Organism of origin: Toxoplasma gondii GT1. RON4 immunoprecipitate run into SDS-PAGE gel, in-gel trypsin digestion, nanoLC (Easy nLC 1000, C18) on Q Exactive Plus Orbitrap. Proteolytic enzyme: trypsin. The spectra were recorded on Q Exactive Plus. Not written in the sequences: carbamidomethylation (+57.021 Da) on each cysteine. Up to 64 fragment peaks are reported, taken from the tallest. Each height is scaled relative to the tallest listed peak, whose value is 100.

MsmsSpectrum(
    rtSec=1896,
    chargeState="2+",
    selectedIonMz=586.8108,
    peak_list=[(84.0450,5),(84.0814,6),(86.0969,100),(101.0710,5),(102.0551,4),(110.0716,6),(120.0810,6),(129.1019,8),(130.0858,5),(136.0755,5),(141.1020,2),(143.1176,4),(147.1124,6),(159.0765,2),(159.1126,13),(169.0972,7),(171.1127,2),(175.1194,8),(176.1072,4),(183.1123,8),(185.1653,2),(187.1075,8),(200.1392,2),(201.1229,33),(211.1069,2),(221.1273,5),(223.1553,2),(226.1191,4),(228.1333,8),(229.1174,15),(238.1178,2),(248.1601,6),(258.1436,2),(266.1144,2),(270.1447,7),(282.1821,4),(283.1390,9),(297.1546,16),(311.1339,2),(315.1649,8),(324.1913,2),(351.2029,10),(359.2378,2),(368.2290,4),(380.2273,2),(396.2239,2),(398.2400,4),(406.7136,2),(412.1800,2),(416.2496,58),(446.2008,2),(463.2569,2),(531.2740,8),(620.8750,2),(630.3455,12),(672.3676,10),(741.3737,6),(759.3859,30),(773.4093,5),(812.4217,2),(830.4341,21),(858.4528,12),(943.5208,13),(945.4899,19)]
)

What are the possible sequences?
GGISVEVDPATK (0.99)

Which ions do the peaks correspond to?
84.0450	imm. E-H2O
84.0814	imm. K-NH3
86.0969	imm. L/I
102.0551	imm. E
129.1019	y1-H2O
130.0858	y1-NH3
141.1020	internal PA-CO
143.1176	internal GI-CO
147.1124	y1
159.1126	internal SV-CO
169.0972	internal PA
171.1127	internal GI
183.1123	internal IS-H2O
187.1075	internal SV
200.1392	a3
201.1229	internal IS
211.1069	internal VE-H2O
228.1333	b3
229.1174	internal VE
248.1601	y2
258.1436	internal GIS
270.1447	internal PAT
297.1546	b4-H2O
315.1649	b4
396.2239	b5-H2O
398.2400	y4-H2O
416.2496	y4
531.2740	y5
630.3455	y6
741.3737	y7-H2O
759.3859	y7
858.4528	y8
945.4899	y9

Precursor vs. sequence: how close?
With a calculated m/z of 586.8115, the error comes to -1.2 ppm.

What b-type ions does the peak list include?
b3 and b4.

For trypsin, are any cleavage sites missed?
Count: 0.

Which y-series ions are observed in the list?
y1, y2, y4, y5, y6, y7, y8 and y9.